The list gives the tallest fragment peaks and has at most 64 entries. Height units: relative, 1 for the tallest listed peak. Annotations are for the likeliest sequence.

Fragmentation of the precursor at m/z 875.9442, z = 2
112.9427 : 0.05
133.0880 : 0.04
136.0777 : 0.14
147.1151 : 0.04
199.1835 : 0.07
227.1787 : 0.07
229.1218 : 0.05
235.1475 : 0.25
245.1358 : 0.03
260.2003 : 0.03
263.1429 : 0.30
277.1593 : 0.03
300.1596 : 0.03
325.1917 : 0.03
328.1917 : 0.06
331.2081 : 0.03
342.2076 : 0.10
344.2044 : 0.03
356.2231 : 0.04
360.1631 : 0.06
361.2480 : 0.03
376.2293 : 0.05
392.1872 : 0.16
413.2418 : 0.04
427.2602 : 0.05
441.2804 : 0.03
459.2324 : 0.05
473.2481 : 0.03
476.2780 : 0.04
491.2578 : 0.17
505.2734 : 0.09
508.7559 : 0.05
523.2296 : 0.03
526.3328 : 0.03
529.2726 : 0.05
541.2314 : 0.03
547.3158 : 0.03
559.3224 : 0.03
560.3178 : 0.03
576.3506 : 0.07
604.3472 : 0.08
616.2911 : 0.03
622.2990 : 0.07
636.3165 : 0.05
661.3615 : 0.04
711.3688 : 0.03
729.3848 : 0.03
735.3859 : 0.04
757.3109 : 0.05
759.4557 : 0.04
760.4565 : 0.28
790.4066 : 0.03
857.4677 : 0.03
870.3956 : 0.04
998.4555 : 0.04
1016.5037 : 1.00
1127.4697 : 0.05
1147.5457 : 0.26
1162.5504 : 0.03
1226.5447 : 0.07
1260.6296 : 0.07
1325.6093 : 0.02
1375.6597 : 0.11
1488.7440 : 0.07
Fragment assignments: imm. Y at 136.0777; y1 at 147.1151; LD internal at 229.1218; a2 at 235.1475; LM internal at 245.1358; y2 at 260.2003; b2 at 263.1429; YL internal at 277.1593; LDL internal at 342.2076; DLM internal at 360.1631; b3 at 376.2293; YLD internal at 392.1872; b4-H2O at 473.2481; y4 at 476.2780; b4 at 491.2578; YLDL internal at 505.2734; y9 2+ at 508.7559; PEENA internal at 541.2314; y5 at 547.3158; a5 at 576.3506; b5 at 604.3472; y6 at 661.3615; b6 at 735.3859; y7 at 790.4066; y9 at 1016.5037; y10 at 1147.5457; y11 at 1260.6296; y12 at 1375.6597; y13 at 1488.7440
Interpretation: VYLDLMPEENASEIK
Reliability: 0.99
Alternative assignments: nothing close
Mass error: +13.9 ppm | Intensity explained: 67% | Backbone bonds with an ion: 11 of 14 | Source protein: Magnesium transporter MgtE (mgtE, A0AAW8RGW6) | Position in protein: 115-129 | Species: Carnobacterium divergens | Order taken from the database: V1-Y2, P7-E8, S12-E13
Likely interfering peptide: LIEAVVETDEDLMM[Oxidation]K [z=2] - b2 at 227.1787; b3 at 356.2231; b4 at 427.2602; b5 at 526.3328; y9 at 1127.4697; y10 at 1226.5447; y11 at 1325.6093

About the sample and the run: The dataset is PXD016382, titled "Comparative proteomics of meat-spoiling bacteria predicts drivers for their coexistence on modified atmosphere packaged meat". Conditions of this sample: material: bacterial cells; medium: meat simulation medium; time: exponential growth phase. Enzyme: trypsin. Mass spectrometer: Q Exactive HF-X. Fragmentation method: HCD.